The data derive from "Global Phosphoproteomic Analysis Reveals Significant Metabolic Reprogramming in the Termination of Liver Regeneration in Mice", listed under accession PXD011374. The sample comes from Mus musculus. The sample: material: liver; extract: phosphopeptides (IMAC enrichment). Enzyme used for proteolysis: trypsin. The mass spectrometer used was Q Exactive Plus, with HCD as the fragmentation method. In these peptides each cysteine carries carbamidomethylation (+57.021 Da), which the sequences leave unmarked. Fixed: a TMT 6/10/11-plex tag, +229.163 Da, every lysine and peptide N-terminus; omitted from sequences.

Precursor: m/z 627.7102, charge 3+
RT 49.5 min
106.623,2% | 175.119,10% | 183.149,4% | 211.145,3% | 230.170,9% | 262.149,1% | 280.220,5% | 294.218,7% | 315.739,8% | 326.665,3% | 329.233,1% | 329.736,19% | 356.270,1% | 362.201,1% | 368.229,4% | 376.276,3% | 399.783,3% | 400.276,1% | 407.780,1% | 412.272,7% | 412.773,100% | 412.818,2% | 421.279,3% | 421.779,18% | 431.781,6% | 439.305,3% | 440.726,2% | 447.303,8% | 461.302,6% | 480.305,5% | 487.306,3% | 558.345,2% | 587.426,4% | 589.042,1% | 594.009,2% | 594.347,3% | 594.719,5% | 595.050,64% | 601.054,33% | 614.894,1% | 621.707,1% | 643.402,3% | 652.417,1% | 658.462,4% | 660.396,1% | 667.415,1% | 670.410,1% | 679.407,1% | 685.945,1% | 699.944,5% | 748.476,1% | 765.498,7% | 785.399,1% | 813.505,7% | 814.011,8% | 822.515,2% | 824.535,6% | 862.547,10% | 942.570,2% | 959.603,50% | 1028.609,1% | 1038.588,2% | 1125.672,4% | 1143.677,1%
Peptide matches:
1) KAPS(ph)PPPLGLPLR	almost certain
PTMs: phosphorylation on S4; Formula: C79[13C]8H148N19[15N]2O22P; Calculated monoisotopic mass: 1880.1055 Da; Matched intensity: 69%; Cleavages seen: 6 of 12; From protein: Protein Shroom2 (Shroom2, A2ALU4); Precursor neutral mass: 1880.109 Da; Residues the ladder does not order: P3-S4, P7-L12
Interpreted peaks:
y1	175.12
internal PL-CO	183.15
internal PL	211.15
tag ion	230.17
b1(2+)	294.22
b2(2+)	329.74
y3-NH3	368.23
b4-H3PO4(2+)	412.77
y8(2+)	431.78
b5-H3PO4(2+)	461.30
y9(2+)	480.31
b1	587.43
prec-H3PO4(3+)	595.05
b8-H3PO4(2+)	614.89
prec-H2O(3+)	621.71
b9-H3PO4(2+)	643.40
b2	658.46
b10-H3PO4(2+)	699.94
y7-NH3	748.48
y7	765.50
b4-H3PO4	824.54
y8	862.55
y9-NH3	942.57
y9	959.60
y11-H3PO4	1125.67